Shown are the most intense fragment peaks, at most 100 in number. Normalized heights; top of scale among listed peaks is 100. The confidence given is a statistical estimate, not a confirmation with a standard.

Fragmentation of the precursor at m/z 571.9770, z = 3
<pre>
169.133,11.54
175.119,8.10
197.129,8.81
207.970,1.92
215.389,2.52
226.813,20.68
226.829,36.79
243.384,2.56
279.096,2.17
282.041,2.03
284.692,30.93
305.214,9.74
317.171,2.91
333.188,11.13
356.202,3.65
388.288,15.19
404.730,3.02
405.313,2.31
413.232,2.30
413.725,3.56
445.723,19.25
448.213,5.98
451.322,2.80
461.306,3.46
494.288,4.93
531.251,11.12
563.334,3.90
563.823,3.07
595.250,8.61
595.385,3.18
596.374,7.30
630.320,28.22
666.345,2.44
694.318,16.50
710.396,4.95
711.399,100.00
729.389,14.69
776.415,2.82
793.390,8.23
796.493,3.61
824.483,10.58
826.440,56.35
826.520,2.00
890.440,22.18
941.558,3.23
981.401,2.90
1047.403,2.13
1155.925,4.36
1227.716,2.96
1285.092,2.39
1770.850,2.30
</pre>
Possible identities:
1) K(+304.21)YDIPVVM(+15.99)DSAR (95%)
PTMs: a TMTpro tag on K1 and oxidation on M8; Error: -0.0 ppm; Measured neutral mass: 1712.909 Da; Order not fixed by the main ion series: K1-Y2, S10-A11
What each peak is: b(3) 711.399, y(8)-CH4SO 826.440, y(6)-CH4SO 630.320, y(8) 890.440, y(8)^2 445.723, y(6) 694.318, y(7)-CH4SO 729.389, int(PV-CO) 169.133, y(3) 333.188, y(5)-CH4SO 531.251, b(4) 824.483, intact tag 305.214, int(PV) 197.129, y(5) 595.250, y(7) 793.390, y(1) 175.119, b(2) 596.374, y(4) 448.213, b(3)^2 356.202, a(4) 796.493, y(8)-CH4SO^2 413.725, a(1) 405.313, int(YD) 279.096

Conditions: Protease for the digest: trypsin. The peptides were measured on Orbitrap Fusion Lumos.